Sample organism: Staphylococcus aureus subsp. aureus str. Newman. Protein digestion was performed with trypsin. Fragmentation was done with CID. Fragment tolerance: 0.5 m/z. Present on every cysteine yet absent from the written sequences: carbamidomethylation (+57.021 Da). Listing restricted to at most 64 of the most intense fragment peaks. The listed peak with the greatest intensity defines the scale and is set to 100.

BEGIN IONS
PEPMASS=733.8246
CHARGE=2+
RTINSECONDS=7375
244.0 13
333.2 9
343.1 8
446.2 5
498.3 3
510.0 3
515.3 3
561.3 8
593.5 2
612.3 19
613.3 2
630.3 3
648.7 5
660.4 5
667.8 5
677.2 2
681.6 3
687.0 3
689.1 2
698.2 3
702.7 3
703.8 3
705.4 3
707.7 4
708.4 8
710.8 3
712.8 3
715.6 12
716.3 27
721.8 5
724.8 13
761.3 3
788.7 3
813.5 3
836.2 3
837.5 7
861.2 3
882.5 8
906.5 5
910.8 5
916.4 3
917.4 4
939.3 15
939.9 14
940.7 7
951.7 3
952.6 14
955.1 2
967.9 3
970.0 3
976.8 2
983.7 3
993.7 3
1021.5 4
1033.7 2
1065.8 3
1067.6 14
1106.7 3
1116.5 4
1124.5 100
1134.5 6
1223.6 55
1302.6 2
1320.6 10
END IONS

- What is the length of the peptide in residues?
  Length: 12 residues.

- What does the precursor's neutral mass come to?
  The expression (m/z − 1.00728) × 2 evaluates to 1465.635 Da.

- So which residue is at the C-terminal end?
  Lysine [K].

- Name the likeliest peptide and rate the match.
  DQVGDDEFDLWK
Probability correct: 99%

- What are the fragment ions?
  244.0 (b2), 333.2 (y2), 343.1 (b3), 498.3 (b5-NH3), 515.3 (b5), 561.3 (y4), 612.3 (y10++ or b6-H2O), 630.3 (b6), 708.4 (y5), 724.8 (prec-H2O++), 837.5 (y6), 906.5 (b8), 952.6 (y7), 1021.5 (b9), 1067.6 (y8), 1116.5 (b10-H2O), 1124.5 (y9), 1134.5 (b10), 1223.6 (y10), 1302.6 (b11-H2O), 1320.6 (b11)

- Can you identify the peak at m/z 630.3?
  The peak at m/z 630.3 belongs to b6, i.e. the first 6 residues (DQVGDD), charge 1+.

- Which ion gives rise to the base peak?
  The peak at m/z 1124.5 belongs to y9, i.e. the last 9 residues (GDDEFDLWK), charge 1+.